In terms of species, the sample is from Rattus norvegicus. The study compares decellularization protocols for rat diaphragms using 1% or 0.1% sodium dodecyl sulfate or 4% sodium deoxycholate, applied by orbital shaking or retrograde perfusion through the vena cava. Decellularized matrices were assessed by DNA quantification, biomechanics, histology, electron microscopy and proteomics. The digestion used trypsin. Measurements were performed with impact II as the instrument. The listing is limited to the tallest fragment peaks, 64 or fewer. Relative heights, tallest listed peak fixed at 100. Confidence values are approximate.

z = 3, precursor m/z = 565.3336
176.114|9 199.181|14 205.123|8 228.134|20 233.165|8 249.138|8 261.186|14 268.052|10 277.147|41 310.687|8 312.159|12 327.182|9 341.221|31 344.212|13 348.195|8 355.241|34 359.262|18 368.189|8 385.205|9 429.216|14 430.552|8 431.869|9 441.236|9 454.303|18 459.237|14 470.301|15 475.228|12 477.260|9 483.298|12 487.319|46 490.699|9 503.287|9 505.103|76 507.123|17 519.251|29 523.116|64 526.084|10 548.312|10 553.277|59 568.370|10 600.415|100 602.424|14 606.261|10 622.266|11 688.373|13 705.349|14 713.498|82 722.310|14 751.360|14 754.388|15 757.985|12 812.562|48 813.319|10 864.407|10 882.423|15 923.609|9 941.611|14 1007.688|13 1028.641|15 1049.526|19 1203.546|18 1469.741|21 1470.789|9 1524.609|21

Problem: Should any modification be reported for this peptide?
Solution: No modification to report.

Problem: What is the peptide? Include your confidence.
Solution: YLEFISEVIIQVLK (confidence 0.99)

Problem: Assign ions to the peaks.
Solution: y3 at 359.262 | y4 at 487.319 | y5 at 600.415 | y6 at 713.498 | y7 at 812.562 | y8 at 941.611 | y9 at 1028.641 | b7 at 882.423 | y4-17 at 470.301 | y8-18 at 923.609 | b7-18 at 864.407 | int IQV at 341.221 | int FIS at 348.195 | int VIIQ at 454.303 | int LEFI at 503.287

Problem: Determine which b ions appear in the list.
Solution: b7.

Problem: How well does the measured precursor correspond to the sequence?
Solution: m/z calculated: 565.3307. Resulting error: +5.2 ppm.

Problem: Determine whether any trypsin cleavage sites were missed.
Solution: Zero.